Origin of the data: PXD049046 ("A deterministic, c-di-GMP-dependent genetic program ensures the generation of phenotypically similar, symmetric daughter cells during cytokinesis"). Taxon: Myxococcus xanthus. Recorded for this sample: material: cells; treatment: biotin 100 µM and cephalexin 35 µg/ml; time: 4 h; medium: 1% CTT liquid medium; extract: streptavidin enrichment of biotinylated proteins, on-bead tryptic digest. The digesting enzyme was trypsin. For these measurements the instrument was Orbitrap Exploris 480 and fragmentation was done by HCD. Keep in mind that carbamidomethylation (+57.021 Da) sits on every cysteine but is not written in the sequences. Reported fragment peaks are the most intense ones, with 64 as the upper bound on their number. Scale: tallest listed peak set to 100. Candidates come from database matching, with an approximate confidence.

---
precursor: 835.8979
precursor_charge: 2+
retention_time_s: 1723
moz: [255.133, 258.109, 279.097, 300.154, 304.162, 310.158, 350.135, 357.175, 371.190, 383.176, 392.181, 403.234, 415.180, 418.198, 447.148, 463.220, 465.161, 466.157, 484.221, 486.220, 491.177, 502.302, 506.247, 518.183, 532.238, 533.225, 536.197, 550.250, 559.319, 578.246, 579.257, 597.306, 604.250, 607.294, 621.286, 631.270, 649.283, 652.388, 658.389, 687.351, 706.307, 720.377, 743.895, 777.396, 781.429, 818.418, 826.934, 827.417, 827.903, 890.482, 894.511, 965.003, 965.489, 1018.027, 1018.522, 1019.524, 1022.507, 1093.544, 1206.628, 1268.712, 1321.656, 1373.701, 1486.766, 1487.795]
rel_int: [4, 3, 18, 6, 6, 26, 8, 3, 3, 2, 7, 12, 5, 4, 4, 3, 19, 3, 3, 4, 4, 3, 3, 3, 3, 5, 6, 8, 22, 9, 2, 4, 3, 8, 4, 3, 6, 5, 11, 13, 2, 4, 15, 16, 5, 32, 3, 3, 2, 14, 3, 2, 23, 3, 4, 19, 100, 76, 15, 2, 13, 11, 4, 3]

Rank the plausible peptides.
  GEYDLAGFCVGVVER | firm, 99%

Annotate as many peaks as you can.
y9 (1022.507), y10 (1093.544), y7 (818.418), y8 (965.489), y5 (559.319), b4 (465.161), int(YD) (279.097), y11 (1206.628), y12 (1321.656), y3 (403.234), y6 (658.389), b5 (578.246), a5 (550.250), b3 (350.135), int(YDL) (392.181), b6 (649.283), y2 (304.162), int(DLA) (300.154), b4-H2O (447.148), a6 (621.286), y4 (502.302), b6-H2O (631.270), int(YDLA) (463.220), int(DLAG) (357.175), b7 (706.307)